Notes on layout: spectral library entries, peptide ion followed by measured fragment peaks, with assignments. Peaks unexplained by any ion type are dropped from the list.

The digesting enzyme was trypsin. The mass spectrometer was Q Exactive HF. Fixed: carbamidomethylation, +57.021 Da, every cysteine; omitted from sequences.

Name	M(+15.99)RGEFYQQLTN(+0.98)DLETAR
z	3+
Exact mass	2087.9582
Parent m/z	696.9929
n,mz,Relative intensity,label
1,101.071,0.105,imm(Q)
2,120.081,0.365,imm(F)
3,136.076,0.742,imm(Y)
4,175.119,0.568,y1
5,187.143,0.127,int. LT-CO
6,215.139,0.106,int. LT
7,589.331,0.333,y5
8,637.274,0.405,b5
9,800.340,0.330,b6
10,819.382,0.322,y7
11,920.434,1.000,y8
12,928.401,0.127,b7
13,1033.509,0.159,y9
14,1056.455,0.182,b8
Probability correct: 95%

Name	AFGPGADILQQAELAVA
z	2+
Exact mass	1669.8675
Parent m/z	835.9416
n,mz,Relative intensity,label
1,120.081,0.337,imm(F)
2,171.113,0.280,y2-H2O
3,189.123,0.402,y2
4,191.118,0.188,a2
5,219.112,0.192,b2
6,276.134,0.158,b3
7,501.245,0.520,b6
8,616.271,0.152,b7
9,729.356,0.438,b8
10,824.428,0.151,b9-H2O
11,842.439,0.592,b9
12,970.499,0.542,b10
13,1098.554,0.401,b11
14,1169.589,0.202,b12
15,1281.617,0.148,b13-NH3
16,1298.635,1.000,b13
Probability correct: 99%